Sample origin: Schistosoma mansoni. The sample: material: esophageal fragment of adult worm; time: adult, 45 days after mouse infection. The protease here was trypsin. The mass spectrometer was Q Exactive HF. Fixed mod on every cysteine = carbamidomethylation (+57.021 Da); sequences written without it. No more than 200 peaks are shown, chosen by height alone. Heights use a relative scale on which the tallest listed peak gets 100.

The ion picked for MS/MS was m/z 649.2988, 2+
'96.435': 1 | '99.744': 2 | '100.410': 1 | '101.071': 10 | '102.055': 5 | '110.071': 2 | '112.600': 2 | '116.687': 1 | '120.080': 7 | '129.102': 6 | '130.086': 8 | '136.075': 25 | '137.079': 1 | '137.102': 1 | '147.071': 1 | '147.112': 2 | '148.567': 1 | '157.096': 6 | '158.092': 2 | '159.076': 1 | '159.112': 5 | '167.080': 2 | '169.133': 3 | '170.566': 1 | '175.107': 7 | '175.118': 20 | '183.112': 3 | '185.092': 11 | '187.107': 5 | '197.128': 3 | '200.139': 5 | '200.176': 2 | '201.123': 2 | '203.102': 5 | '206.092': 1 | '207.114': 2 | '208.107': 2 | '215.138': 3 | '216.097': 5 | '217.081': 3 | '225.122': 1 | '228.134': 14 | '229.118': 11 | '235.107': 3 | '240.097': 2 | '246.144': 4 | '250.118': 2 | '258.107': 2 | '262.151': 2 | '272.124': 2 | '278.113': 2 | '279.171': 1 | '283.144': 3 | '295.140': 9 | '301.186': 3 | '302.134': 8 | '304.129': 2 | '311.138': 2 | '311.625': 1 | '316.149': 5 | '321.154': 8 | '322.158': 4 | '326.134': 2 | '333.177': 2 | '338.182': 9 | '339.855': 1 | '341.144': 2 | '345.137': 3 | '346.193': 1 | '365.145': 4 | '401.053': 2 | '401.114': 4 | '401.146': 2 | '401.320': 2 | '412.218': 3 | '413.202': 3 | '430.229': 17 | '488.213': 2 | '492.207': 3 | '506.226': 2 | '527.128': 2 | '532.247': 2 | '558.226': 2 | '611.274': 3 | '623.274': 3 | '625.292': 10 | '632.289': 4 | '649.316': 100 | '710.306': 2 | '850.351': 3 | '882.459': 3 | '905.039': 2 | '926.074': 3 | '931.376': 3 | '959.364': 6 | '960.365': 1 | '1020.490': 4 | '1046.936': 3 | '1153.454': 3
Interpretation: TTSSFSEQPSQV
Assignment confidence: 0.90
Mods: none
Chemical formula: C54H84N14O23
Theoretical neutral mass: 1296.5834 Da
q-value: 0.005
Neutral mass: 1296.583 Da
Order taken from the database: S3-S6, E7-Q8, Q11-V12
Ion assignments: 101.071 imm. Q, 102.055 imm. E, 120.080 imm. F, 175.107 a2, 185.092 b2-H2O, 203.102 b2, 228.134 y2-H2O, 229.118 y2-NH3, 246.144 y2, 272.124 b3-H2O, 316.149 y3-NH3, 333.177 y3, 345.137 int SEQ, 412.218 y4-H2O, 413.202 y4-NH3, 430.229 y4, 492.207 int FSEQ, 506.226 b5-H2O, 611.274 b6, 850.351 b8-H2O